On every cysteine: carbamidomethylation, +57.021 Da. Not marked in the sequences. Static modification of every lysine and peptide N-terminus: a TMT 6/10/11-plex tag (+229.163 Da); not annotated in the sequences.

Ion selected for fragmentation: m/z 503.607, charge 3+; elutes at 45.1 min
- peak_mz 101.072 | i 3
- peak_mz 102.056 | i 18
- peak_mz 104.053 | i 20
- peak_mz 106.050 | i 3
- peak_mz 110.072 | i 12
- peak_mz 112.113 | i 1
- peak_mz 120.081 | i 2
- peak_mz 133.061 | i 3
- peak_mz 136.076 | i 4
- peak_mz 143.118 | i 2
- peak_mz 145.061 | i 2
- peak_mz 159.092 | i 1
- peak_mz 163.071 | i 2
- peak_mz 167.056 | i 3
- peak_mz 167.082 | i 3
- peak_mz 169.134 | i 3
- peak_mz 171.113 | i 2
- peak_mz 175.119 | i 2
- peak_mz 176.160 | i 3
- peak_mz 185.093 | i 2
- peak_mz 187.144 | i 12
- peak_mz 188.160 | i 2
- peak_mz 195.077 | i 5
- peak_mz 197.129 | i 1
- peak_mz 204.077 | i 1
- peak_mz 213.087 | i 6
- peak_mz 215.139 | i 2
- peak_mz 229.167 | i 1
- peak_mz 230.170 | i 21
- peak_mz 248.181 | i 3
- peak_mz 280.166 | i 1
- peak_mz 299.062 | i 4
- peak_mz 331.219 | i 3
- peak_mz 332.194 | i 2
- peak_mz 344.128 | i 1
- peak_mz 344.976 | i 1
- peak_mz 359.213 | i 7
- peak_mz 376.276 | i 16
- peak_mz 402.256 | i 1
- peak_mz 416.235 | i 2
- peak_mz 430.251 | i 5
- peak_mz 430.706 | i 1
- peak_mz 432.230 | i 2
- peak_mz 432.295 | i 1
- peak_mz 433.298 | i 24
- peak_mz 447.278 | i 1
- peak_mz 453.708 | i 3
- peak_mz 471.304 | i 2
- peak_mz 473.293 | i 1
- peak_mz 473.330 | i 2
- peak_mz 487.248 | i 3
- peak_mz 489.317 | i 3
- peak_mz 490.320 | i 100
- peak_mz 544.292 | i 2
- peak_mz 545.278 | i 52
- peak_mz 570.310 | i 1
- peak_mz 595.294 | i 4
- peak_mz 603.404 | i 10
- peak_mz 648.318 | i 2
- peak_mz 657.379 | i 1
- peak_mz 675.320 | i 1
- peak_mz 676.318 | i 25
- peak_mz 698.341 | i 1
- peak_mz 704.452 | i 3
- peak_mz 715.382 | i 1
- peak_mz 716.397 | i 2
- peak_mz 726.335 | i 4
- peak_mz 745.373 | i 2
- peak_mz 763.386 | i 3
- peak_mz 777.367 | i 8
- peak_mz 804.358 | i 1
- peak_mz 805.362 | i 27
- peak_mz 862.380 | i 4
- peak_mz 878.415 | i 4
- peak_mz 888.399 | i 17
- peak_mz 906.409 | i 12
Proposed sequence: EADMETIGGK [0.99]
Modified residues: only the fixed ones
Theoretical neutral mass: 1507.7958 Da
Bonds covered: 9 of 9
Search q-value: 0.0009
Source protein: Fatty acid-binding protein, liver-type (FABP6, I3JR85)
Residues: 113-122
Measured neutral mass: 1507.799 Da
Fragment assignments:
  102.06 immonium E
  104.05 immonium M
  143.12 internal IG-CO
  171.11 internal IG
  187.14 internal TI-CO
  197.13 internal TI-H2O
  215.14 internal TI
  230.17 tag ion
  331.22 a_1
  359.21 b_1
  376.28 y_1
  402.26 a_2
  430.25 b_2
  433.30 y_2
  473.29 y_3-NH3
  490.32 y_3
  545.28 b_3
  603.40 y_4
  676.32 b_4
  704.45 y_5
  777.37 a_5
  805.36 b_5
  878.42 a_6
  888.40 b_6-H2O
  906.41 b_6

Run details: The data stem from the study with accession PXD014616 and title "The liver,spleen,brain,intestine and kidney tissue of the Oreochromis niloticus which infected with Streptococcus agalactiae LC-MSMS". The sample was prepared from Oreochromis niloticus niloticus. Sample details: fraction: 5. Cleavage enzyme: trypsin. MS2 spectra: HCD, acquired on Q Exactive.